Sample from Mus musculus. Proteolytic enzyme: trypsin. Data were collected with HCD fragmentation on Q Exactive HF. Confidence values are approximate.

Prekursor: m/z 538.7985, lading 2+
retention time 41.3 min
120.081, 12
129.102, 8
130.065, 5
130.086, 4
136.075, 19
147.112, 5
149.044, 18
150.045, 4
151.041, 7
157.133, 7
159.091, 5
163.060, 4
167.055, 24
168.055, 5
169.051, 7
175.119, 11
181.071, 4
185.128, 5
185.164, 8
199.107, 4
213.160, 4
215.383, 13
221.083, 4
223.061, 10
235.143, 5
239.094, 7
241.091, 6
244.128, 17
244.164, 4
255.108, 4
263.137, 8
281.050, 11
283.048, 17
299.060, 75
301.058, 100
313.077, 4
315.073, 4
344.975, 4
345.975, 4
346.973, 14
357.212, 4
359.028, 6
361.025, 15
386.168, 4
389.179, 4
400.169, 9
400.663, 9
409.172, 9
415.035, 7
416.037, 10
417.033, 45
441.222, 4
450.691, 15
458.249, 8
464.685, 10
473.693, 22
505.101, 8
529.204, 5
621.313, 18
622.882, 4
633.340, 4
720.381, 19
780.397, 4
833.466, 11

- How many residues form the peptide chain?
  9 residues long.

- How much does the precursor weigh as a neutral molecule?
  Result 1075.582 Da; calc: (m/z − 1.00728) × 2.

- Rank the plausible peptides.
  {"SGVIVYPWR": 0.99}

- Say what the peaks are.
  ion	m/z
immonium Y	136.075
immonium W	159.091
y1	175.119
b3	244.128
b4	357.212
y3-NH3	441.222
y3	458.249
y4	621.313
y5	720.381
y6	833.466

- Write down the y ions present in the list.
  y1, y3, y4, y5 and y6.

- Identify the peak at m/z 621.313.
  The signal at m/z 621.313 corresponds to y4, namely the last 4 residues (YPWR), charge 1+.

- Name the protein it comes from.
  Mucin-2 (Fcgbpl1, E9PVG8), residues 701 to 709.